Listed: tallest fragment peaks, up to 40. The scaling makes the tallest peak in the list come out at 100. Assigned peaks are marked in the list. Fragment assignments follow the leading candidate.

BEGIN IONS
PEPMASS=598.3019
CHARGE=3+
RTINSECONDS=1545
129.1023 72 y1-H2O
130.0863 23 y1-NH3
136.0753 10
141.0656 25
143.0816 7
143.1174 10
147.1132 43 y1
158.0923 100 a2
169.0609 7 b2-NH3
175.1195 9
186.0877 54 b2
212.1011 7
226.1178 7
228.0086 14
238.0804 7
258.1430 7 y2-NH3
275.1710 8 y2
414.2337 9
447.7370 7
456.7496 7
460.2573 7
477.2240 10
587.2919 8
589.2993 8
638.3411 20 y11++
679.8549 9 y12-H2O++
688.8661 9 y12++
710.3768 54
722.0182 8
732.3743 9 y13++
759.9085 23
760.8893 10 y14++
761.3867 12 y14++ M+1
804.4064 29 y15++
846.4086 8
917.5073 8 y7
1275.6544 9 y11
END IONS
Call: NASGSTGTAELRLEMQK
Chance of being right: 0.99
Alternatives: n/a
Formula: C72H125N23O28S; Monoisotopic mass: 1791.8785 Da; Precursor error: +3.0 ppm; Bond coverage: 8 of 16; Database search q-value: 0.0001; Source protein: Succinate dehydrogenase flavoprotein subunit (CCNA_03642, A0A0H3CCQ9); Residues the ladder does not order: N1-A2, G7-E10, L11-M15

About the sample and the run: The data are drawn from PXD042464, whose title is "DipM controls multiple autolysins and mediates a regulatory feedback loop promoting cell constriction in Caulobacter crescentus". The material is from Caulobacter vibrioides. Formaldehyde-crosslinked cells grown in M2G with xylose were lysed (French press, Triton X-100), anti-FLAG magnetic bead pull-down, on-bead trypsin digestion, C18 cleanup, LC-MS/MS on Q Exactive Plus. The sample: strain: NA1000 derivative; material: cells; extract: anti-FLAG co-immunoprecipitation after formaldehyde crosslinking. The proteins underwent trypsin digestion. Peptides were fragmented with HCD and the spectra were recorded on Q Exactive Plus.